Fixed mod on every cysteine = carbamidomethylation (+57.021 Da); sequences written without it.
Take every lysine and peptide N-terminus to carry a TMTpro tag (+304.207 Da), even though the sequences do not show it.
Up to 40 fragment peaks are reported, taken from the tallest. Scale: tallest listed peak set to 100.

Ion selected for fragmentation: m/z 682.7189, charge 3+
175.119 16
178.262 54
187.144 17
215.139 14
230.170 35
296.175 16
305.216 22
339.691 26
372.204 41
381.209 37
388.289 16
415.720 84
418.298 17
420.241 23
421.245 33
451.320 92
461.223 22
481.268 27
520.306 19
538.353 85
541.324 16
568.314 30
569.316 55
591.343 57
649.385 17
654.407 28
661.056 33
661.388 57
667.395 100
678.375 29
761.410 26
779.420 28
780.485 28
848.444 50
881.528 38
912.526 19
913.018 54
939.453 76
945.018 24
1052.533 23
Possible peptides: {"GSAASTCILTIESK": "almost certain"}
Explained intensity: 45%; Bond coverage: 11 of 13; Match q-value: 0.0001; Precursor neutral mass: 2045.135 Da
Matched peaks:
175.119 16 n/a
178.262 54 n/a
187.144 17 int. LT-CO
215.139 14 int. LT
230.170 35 n/a
296.175 16 n/a
305.216 22 cleaved tag
339.691 26 n/a
372.204 41 n/a
381.209 37 n/a
388.289 16 n/a
415.720 84 n/a
418.298 17 n/a
420.241 23 n/a
421.245 33 n/a
451.320 92 y1+
461.223 22 n/a
481.268 27 n/a
520.306 19 b3+
538.353 85 y2+
541.324 16 n/a
568.314 30 n/a
569.316 55 n/a
591.343 57 b4+
649.385 17 y3-H2O+
654.407 28 n/a
661.056 33 n/a
661.388 57 n/a
667.395 100 y3+
678.375 29 b5+
761.410 26 b6-H2O+
779.420 28 b6+
780.485 28 y4+
848.444 50 n/a
881.528 38 y5+
912.526 19 n/a
913.018 54 n/a
939.453 76 b7+
945.018 24 n/a
1052.533 23 b8+

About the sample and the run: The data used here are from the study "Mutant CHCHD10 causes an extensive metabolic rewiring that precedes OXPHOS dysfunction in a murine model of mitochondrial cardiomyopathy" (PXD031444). Sampled organism(s): Mus musculus. Sample conditions: material: heart. Proteins were subjected to digestion with trypsin. Spectra were acquired by HCD fragmentation; the instrument was Orbitrap Fusion Lumos.